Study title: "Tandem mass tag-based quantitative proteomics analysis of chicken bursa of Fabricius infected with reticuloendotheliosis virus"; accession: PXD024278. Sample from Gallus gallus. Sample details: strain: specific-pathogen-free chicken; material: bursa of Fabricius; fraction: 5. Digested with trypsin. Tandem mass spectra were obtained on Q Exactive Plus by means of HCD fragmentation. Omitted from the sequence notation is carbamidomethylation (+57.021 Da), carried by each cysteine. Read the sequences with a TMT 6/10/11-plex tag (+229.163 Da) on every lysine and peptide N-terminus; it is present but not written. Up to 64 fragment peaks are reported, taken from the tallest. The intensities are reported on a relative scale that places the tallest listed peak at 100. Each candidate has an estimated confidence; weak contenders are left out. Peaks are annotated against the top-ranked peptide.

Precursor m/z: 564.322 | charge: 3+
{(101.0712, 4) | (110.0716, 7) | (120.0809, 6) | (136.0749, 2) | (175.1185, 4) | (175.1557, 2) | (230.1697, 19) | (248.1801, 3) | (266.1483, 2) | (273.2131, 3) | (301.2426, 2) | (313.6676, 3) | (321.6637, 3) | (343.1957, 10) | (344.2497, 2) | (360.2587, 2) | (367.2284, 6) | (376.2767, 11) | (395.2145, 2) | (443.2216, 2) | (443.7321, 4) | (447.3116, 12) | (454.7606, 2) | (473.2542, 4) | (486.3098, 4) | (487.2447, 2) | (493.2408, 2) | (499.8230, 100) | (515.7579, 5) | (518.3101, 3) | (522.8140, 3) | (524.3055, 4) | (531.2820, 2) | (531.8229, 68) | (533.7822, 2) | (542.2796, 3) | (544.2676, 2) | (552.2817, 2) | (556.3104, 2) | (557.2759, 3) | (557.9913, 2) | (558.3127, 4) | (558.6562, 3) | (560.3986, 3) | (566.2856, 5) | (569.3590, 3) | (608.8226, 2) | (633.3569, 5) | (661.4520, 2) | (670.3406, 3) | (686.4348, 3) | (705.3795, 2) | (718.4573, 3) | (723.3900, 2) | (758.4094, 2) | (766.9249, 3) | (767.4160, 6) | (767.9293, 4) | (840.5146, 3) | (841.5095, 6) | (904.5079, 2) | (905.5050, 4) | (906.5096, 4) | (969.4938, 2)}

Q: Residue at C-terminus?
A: K = lysine.

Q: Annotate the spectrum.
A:
- 230.1697: tag ion
- 343.1957: b4++
- 376.2767: y1
- 443.7321: b6++
- 447.3116: y2
- 487.2447: b7++
- 515.7579: b8++
- 557.2759: b9-H2O++
- 558.3127: prec-H2O+++
- 558.6562: prec-NH3+++
- 560.3986: y3
- 566.2856: b9++
- 661.4520: y4
- 718.4573: y5

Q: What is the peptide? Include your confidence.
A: RPSDSNSGTLAK
Confidence: very high